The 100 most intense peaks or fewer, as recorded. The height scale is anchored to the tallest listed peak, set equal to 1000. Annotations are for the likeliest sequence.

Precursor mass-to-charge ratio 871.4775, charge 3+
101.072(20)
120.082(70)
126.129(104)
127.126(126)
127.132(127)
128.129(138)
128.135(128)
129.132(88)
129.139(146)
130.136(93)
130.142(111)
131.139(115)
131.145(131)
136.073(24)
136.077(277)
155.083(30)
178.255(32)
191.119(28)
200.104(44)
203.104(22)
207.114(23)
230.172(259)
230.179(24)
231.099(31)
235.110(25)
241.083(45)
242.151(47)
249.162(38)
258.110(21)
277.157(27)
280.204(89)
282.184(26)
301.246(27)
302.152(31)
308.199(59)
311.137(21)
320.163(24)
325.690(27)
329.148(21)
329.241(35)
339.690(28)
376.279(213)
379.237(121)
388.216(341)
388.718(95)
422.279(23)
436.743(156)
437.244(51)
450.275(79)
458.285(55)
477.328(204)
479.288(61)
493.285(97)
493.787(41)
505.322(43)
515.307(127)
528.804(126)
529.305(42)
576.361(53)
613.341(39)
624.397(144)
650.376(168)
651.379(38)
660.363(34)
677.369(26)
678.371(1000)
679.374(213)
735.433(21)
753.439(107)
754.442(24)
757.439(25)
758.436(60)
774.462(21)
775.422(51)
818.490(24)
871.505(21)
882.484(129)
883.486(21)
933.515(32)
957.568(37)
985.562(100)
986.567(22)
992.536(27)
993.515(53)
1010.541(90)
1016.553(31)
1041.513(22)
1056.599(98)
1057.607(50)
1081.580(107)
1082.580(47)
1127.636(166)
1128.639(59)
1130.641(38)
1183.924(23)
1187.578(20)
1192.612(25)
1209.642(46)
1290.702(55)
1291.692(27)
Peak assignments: {"376.279": "y1", "477.328": "y2", "624.397": "y3", "753.439": "y4", "882.484": "y5", "1010.541": "y6", "1081.580": "y7", "1209.642": "y8", "329.241": "b1", "458.285": "b2", "515.307": "b3", "678.371": "b4", "775.422": "b5", "985.562": "b7", "1056.599": "b8", "1127.636": "b9", "1290.702": "b10", "735.433": "y4-18", "992.536": "y6-18", "993.515": "y6-17", "1192.612": "y8-17", "660.363": "b4-18", "301.246": "a1", "650.376": "a4", "957.568": "a7", "200.104": "QA internal", "207.114": "AY-28 internal", "235.110": "AY internal", "242.151": "LQ internal", "249.162": "YL-28 internal", "258.110": "QE internal", "277.157": "YL internal", "282.184": "PIA internal", "308.199": "PPI internal", "311.137": "AQE-18 internal", "329.148": "AQE internal", "379.237": "PPIA internal", "450.275": "PPIAA internal", "613.341": "PPIAAY internal", "101.072": "imm Q", "120.082": "imm F", "136.077": "imm Y", "230.172": "intact tag", "126.129": "tag reporter", "127.126": "tag reporter", "127.132": "tag reporter", "128.129": "tag reporter", "128.135": "tag reporter", "129.132": "tag reporter", "129.139": "tag reporter", "130.136": "tag reporter", "130.142": "tag reporter", "131.139": "tag reporter", "131.145": "tag reporter", "651.379": "a4 iso1", "679.374": "b4 iso1", "754.442": "y4 iso1", "883.486": "y5 iso1", "986.567": "b7 iso1", "1057.607": "b8 iso1", "1082.580": "y7 iso1", "1128.639": "b9 iso1"}
Ranked matches:
1. (tmt)-VEGYPPIAAYLQAQEQ(deam)FTK(tmt) | 0.99
PTMs: a TMT 6/10/11-plex tag on the N-terminus, deamidation on Q16 and a TMT 6/10/11-plex tag on K19
Precursor mass error: +6.4 ppm
Backbone bonds with an ion: 17 of 18
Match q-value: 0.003
Protein: UPF0342 protein DSY1594 (DSY1594, Q24X59)
Location: 77-95
Observed mass: 2611.411 Da
Residues the ladder does not order: P6-I7

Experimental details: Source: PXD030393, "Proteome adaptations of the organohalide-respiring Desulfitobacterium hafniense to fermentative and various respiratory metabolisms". Species of origin: Desulfitobacterium hafniense DCB-2. Experimental condition: strain: DCB-2; material: cells; extract: OFF-Gel peptide fraction; fraction: 01. Proteins were digested with trypsin. Recorded with HCD fragmentation (instrument: Orbitrap Fusion Lumos).